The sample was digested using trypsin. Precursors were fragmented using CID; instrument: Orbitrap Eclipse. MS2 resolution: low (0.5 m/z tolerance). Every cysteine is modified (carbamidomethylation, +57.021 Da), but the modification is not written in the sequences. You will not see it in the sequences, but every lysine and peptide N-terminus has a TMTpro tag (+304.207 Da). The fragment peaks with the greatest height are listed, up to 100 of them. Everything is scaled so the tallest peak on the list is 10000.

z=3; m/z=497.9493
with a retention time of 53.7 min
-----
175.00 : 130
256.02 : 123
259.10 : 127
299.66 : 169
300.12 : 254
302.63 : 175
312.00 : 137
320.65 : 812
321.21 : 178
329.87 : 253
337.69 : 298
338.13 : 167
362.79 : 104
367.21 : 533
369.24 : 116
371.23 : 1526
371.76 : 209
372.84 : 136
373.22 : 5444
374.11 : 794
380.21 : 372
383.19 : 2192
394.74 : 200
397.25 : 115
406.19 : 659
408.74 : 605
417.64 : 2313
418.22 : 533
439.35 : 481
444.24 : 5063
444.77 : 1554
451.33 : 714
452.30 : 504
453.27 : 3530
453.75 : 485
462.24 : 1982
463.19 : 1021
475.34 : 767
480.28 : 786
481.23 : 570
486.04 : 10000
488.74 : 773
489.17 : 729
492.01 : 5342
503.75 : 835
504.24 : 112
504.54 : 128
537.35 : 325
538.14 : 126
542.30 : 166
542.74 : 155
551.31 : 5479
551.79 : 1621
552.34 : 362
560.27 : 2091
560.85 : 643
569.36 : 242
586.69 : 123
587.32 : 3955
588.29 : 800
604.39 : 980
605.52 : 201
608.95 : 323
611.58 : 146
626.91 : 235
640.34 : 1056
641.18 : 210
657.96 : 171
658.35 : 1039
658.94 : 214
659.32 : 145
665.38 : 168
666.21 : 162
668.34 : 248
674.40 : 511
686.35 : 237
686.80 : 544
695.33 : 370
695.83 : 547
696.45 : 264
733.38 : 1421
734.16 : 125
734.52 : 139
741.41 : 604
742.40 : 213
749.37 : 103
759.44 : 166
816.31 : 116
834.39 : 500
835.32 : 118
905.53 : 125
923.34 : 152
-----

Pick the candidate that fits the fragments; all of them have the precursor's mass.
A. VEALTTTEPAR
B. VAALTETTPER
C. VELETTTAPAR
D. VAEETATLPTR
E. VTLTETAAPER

VAEETATLPTR, candidate D. Count of matched b and y ions: 6 for A, 5 for B, 2 for C, 14 for D and 1 for E.

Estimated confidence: firm, 99%
Marked peaks: 320.65 is y6-H2O++ | 329.87 is y6++ | 371.23 is y7-H2O++ | 373.22 is y3 | 374.11 is y3 isotope | 380.21 is y7++ | 417.64 is b5++ | 444.24 is b6-H2O++ | 444.77 is y8++ | 453.27 is b6++ | 475.34 is b2 | 492.01 is p-H2O+++ | 503.75 is b7++ | 551.31 is b8-H2O++ | 560.27 is b8++ | 569.36 is y5-H2O | 587.32 is y5 | 588.29 is y5 isotope | 604.39 is b3 | 605.52 is b3 isotope | 608.95 is b9++ | 640.34 is y6-H2O | 641.18 is y6-H2O isotope | 658.35 is y6 | 733.38 is b4 | 741.41 is y7-H2O | 834.39 is b5 | 835.32 is b5 isotope